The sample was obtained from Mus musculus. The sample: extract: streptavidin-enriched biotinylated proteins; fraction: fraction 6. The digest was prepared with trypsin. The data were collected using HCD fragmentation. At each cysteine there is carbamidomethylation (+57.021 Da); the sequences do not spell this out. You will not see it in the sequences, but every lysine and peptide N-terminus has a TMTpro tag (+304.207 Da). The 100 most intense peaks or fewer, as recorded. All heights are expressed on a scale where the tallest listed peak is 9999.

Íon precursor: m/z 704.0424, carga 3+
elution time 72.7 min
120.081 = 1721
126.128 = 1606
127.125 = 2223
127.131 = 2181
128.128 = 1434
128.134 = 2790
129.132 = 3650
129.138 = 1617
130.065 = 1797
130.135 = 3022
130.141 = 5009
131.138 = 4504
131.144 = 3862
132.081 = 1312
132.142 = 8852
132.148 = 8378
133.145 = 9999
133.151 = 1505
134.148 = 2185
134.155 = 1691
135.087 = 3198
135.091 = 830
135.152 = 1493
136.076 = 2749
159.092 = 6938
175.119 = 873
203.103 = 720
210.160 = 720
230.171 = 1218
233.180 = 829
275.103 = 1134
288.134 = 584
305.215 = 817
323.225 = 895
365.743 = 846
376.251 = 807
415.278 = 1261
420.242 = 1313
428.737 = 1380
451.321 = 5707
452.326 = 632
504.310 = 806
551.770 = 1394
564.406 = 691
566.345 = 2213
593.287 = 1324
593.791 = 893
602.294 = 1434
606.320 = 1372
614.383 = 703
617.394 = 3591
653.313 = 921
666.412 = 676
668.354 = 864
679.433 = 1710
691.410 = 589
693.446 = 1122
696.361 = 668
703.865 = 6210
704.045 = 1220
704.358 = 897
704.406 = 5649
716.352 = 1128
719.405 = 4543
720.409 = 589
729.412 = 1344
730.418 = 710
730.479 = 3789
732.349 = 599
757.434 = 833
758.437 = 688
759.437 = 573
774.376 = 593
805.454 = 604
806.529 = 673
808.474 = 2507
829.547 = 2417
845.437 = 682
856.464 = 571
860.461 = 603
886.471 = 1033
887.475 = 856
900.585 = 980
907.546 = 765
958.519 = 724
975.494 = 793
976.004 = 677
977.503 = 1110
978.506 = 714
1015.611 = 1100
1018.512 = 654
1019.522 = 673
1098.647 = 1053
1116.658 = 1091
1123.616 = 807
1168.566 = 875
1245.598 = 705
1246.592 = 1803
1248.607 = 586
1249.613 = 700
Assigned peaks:
451.32: y1+ +K
566.35: y2+ +D
679.43: y3+ +L
808.47: y4+ +E
907.55: y5+ +V
1123.62: y7+ +DT
696.36: y9++ +HM
420.24: b1+ +D
606.32: b2+ +W
719.41: b3+ +L
856.46: b4+ +H
428.74: b4++
551.77: b6++ +MD
602.29: b7++ +T
716.35: b9++ +VE
593.29: b7-H2O++
691.41: a3+
704.05: p+++
159.09: imm. W
305.22: tag ion
126.13: reporter ion
127.13: reporter ion
127.13: reporter ion
128.13: reporter ion
128.13: reporter ion
129.13: reporter ion
129.14: reporter ion
130.14: reporter ion
130.14: reporter ion
131.14: reporter ion
131.14: reporter ion
132.14: reporter ion
132.15: reporter ion
133.15: reporter ion
133.15: reporter ion
134.15: reporter ion
134.16: reporter ion
135.15: reporter ion
452.33: y1+ isotope
593.79: b7-H2O++ isotope
720.41: b3+ isotope
First choice: DWLHMDTVELDK (confident, 99%)
Mods: only the fixed ones
Mass error: -0.4 ppm
Cleavages seen: 11 of 11
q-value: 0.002
Taxon: Mus musculus
Observed mass: 2109.105 Da
Stretches of unproven order: none